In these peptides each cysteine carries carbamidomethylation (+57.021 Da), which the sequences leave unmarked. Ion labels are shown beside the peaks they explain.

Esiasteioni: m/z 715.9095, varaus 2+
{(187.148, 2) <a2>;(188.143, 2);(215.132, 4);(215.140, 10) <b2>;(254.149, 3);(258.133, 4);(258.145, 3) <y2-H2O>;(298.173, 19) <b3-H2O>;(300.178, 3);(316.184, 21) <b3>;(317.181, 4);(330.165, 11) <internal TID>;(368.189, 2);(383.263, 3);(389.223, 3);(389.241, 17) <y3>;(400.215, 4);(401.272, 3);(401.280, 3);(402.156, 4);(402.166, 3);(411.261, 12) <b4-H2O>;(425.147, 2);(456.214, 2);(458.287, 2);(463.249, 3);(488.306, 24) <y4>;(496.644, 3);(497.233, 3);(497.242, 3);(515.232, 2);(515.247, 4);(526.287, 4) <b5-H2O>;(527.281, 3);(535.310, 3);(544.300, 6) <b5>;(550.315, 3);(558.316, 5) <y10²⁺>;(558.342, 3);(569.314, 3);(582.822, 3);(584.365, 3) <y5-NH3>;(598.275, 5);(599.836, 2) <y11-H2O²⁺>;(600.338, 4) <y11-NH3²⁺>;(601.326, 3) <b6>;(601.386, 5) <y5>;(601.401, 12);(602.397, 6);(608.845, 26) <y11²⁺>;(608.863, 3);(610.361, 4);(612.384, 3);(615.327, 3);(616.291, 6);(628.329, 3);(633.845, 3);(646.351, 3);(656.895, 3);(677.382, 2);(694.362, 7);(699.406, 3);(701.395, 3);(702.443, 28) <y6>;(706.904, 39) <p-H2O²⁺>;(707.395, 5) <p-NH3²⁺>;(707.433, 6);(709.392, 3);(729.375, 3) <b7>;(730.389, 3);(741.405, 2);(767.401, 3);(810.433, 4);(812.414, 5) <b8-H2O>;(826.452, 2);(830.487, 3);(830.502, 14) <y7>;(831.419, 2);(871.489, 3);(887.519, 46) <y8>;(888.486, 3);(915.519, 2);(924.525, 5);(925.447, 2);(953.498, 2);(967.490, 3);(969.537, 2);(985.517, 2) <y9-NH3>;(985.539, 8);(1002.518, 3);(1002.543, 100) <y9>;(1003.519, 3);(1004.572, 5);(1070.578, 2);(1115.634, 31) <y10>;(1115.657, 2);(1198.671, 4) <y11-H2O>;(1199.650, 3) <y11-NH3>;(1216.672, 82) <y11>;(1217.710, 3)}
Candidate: TITIDGQTIVLEK (very strong)
Calculated mass: 1429.8028 Da; Precursor error: +1.1 ppm; Bonds covered: 9 of 12; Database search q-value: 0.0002; Source protein: NAD(P)H-quinone oxidoreductase subunit I, chloroplastic (NEF87_001209, A0ABY6HR14); Residues: 5-17; Organism: Candidatus Lokiarchaeum; Residues whose order the peaks leave open: T1-I2, L11-K13

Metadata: The sample was prepared from Candidatus Lokiarchaeum ossiferum. Sample details: material: formaldehyde-crosslinked cell lysate; treatment: anti-Lokiactin antibody pull-down; extract: immunoprecipitation, on-bead digest. Protease for the digest: trypsin. Acquired on timsTOF HT.